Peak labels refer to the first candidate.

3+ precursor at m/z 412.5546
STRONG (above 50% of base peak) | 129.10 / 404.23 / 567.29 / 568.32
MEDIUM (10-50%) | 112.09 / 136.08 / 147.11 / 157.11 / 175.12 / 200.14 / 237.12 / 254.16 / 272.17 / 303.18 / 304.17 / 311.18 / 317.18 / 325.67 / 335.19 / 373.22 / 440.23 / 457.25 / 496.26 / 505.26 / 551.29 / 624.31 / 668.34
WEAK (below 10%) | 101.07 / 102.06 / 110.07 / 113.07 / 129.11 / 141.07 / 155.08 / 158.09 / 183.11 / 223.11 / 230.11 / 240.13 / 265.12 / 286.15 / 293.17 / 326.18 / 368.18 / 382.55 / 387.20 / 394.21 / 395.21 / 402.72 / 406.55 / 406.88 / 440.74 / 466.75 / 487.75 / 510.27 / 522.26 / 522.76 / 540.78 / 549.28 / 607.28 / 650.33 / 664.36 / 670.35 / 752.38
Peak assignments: {"y4": 567.29, "y3": 404.23, "b5": 568.32, "y1": 175.12, "y5": 668.34, "imm Y": 136.08, "b4": 440.23, "internal-TY-CO": 237.12, "y5-H2O²⁺": 325.67, "b3": 311.18, "b6²⁺": 335.19, "b5-NH3": 551.29, "imm R-NH3": 112.09, "b2": 254.16, "y2": 303.18, "y1-H2O": 157.11, "b6-H2O²⁺": 326.18, "p-NH3³⁺": 406.88, "y4-H2O": 549.28, "b9-NH3²⁺": 522.76, "imm E": 102.06, "y1-NH3": 158.09, "internal-TQ": 230.11, "y2-NH3": 286.15, "y5-H2O": 650.33, "internal-PG": 155.08, "internal-TY": 265.12, "p-H2O³⁺": 406.55, "y3-NH3": 387.20, "a1": 129.11, "b3-H2O": 293.17, "imm Q": 101.07}
ID: RPGEKTYTQR (confidence 99%)
Mods: none | Chemical formula: C52H86N18O17 | Calculated mass: 1234.6418 Da | Precursor error: +0.1 ppm | Explained intensity: 59% | Observed mass: 1234.642 Da

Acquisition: The sample comes from Homo sapiens. The study examines PRMT5, a symmetric arginine dimethyltransferase, and its interacting nuclear and mitochondrial proteins in human cells, and evaluates arginine methylation of these partners. Sample conditions: treatment: untreated. Digested with trypsin. The mass spectrometer used was Orbitrap Exploris 240, with HCD as the fragmentation method.